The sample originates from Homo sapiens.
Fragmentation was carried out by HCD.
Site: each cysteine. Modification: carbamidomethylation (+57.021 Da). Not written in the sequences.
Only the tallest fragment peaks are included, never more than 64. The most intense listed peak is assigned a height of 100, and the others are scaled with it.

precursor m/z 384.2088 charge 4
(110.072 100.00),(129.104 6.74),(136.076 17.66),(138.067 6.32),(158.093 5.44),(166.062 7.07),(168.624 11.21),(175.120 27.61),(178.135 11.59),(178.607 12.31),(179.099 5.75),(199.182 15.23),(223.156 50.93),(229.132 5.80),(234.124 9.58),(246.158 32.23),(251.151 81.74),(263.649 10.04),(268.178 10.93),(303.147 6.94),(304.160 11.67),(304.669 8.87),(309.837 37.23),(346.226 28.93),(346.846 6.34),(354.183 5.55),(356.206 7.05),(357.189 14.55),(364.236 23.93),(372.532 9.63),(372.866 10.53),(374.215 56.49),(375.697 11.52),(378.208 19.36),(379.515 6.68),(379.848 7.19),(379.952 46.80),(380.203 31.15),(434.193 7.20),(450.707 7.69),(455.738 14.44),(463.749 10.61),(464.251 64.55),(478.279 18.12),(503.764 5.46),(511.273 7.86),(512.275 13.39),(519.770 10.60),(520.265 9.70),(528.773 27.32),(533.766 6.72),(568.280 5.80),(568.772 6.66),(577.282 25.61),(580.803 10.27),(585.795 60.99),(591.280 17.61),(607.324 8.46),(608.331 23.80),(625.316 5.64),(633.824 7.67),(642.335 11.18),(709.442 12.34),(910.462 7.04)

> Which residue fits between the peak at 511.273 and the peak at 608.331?
The separation is 97.058, consistent with proline (P) at residue mass 97.053.

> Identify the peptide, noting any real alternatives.
- HLINEYRPHQAR (high, 99%)

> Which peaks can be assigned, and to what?
y_1 +R 175.120 | y_2 +A 246.158 | y_3 +Q 374.215 | y_4 +H 511.273 | y_5 +P 608.331 | y_5²⁺ 304.669 | y_7²⁺ +YR 464.251 | y_7³⁺ 309.837 | y_8²⁺ +E 528.773 | y_9²⁺ +N 585.795 | y_10²⁺ +I 642.335 | b_2 +HL 251.151 | b_3 +I 364.236 | b_4 +N 478.279 | b_5 +E 607.324 | b_7²⁺ +YR 463.749 | b_8²⁺ +P 512.275 | b_9²⁺ +H 580.803 | y_1-NH3 158.093 | y_2-NH3 229.132 | y_3-H2O 356.206 | y_3-NH3 357.189 | y_3-NH3²⁺ 179.099 | y_7-NH3 910.462 | y_7-NH3²⁺ 455.738 | y_8-H2O²⁺ 519.770 | y_8-NH3²⁺ 520.265 | y_9-NH3²⁺ 577.282 | y_10-NH3²⁺ 633.824 | b_3-H2O 346.226 | b_8-NH3²⁺ 503.764 | a_2 223.156 | p-NH3⁴⁺ 379.952 | immonium H 110.072 | immonium Y 136.076 | p-NH3⁴⁺+i 380.203

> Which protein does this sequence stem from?
Mediator of RNA polymerase II transcription subunit 7 (MED7, O43513), residues 121 to 132.